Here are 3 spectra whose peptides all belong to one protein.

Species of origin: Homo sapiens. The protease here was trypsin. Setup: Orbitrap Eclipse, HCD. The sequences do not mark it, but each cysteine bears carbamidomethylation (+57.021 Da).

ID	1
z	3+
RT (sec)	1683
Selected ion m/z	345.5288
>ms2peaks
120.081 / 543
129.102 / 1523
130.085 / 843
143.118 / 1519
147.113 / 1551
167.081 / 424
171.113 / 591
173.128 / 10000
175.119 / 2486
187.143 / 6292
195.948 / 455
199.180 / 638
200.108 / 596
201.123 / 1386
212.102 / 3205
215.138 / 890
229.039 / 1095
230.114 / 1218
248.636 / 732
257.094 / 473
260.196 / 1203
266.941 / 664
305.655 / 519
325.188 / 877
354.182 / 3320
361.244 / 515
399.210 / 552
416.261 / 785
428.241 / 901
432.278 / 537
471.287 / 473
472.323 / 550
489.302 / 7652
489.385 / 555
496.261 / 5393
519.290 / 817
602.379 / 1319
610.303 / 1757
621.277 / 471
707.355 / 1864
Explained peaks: a2 (187.143), y4 (496.261), y6^2 (354.182), y1 (175.119), y6 (707.355), y5 (610.303), b2 (215.138), internal LPN (325.188), y4^2 (248.636), y3^2 (200.108), y3 (399.210), y5^2 (305.655)
Sequences that fit:
  TILPNPHSR (confidence 0.99)

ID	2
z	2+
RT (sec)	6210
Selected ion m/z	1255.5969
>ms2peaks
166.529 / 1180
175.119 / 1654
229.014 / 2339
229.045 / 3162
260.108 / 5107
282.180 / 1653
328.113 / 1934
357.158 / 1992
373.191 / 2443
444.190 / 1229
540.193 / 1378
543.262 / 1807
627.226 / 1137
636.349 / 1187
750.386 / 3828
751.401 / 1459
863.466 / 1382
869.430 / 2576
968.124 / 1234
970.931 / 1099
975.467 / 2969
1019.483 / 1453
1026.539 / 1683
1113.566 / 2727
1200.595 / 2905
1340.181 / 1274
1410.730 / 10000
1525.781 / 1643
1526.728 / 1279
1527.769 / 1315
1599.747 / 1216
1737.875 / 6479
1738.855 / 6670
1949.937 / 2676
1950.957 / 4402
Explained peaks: y12 (1410.730), y15 (1737.875), b2 (260.108), y6 (750.386), y17^2 (975.467), y10 (1200.595), y9 (1113.566), y17 (1949.937), y15^2 (869.430), b3 (373.191), internal DPD (328.113), b5-18 (543.262), y8 (1026.539), y1 (175.119), y13 (1525.781), y7 (863.466), internal PDPDD (540.193), y5 (636.349)
Sequences that fit:
  VCLTSPDPDDPLSSYINANYIR (confidence 0.99)

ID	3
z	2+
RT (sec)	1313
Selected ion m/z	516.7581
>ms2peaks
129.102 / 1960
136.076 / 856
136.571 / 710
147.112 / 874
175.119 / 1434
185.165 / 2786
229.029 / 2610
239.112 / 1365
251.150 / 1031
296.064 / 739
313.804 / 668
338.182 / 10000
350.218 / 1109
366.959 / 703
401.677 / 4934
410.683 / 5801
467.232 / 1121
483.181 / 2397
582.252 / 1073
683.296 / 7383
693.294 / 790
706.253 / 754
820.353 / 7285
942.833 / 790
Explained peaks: y2 (338.182), y5 (683.296), y6 (820.353), y6^2 (410.683), y6-18^2 (401.677), a2 (185.165), internal HTED (483.181), y1 (175.119), internal HT (239.112), b3 (350.218), y4 (582.252), internal IH (251.150), immonium Y (136.076)
Sequences that fit:
  VIHTEDYR (confidence 0.99)

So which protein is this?
Tyrosine-protein phosphatase non-receptor type 5 (PTPN5, P54829).

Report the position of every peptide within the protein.
TILPNPHSR (330-338), VCLTSPDPDDPLSSYINANYIR (339-360), VIHTEDYR (429-436).

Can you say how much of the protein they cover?
Of the 565 residues in the protein, the peptides cover 39, or 7%.